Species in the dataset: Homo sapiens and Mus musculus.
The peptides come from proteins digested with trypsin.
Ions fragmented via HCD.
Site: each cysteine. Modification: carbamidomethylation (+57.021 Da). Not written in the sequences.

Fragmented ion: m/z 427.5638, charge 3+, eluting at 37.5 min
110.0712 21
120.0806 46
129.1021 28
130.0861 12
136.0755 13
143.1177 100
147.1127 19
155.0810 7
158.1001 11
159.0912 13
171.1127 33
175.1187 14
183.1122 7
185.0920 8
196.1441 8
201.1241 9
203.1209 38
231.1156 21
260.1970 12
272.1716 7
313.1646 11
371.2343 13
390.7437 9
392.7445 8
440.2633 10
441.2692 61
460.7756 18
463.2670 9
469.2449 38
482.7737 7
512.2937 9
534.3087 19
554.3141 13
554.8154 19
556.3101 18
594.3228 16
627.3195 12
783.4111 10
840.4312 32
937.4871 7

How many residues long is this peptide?
Peptide length = 12 residues.

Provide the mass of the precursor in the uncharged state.
Neutral mass = 3 × (m/z − 1.00728) = 1279.670 Da.

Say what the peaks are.
175.1187: y1; 512.2937: y4; 627.3195: y5; 783.4111: y7; 840.4312: y8; 937.4871: y9; 469.2449: y9^2+; 313.1646: y9^3+; 231.1156: b2; 203.1209: a2; 110.0712: imm H

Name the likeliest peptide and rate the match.
MVLPGGVDVHTR - very strong, 99%